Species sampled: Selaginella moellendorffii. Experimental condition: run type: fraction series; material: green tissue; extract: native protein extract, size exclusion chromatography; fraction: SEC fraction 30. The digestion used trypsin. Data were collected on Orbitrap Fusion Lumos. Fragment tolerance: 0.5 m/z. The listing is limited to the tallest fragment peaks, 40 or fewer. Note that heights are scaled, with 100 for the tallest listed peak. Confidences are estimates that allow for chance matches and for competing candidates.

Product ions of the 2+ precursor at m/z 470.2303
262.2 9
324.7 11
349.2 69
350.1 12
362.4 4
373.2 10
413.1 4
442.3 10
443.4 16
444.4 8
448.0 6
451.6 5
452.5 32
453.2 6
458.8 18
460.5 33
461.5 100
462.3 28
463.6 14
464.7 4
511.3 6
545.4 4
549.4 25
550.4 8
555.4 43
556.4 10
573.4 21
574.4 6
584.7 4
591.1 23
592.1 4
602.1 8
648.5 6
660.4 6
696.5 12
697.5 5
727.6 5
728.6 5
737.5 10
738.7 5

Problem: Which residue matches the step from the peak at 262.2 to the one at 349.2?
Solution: The peaks are 87.0 apart, matching serine (S) with residue mass 87.0.

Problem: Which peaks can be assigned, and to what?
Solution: 262.2 is y2 +SR, 349.2 is y3 +S, 549.4 is y5 +SL, 696.5 is y6 +F, 373.2 is b3-H2O, 573.4 is b5-H2O, 660.4 is b6-H2O, 461.5 is parent-H2O++, 350.1 is y3 M+1, 550.4 is y5 M+1, 697.5 is y6 M+1

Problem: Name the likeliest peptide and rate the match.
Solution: ENFSLSSR
Estimated probability: 99%
Not ruled out: none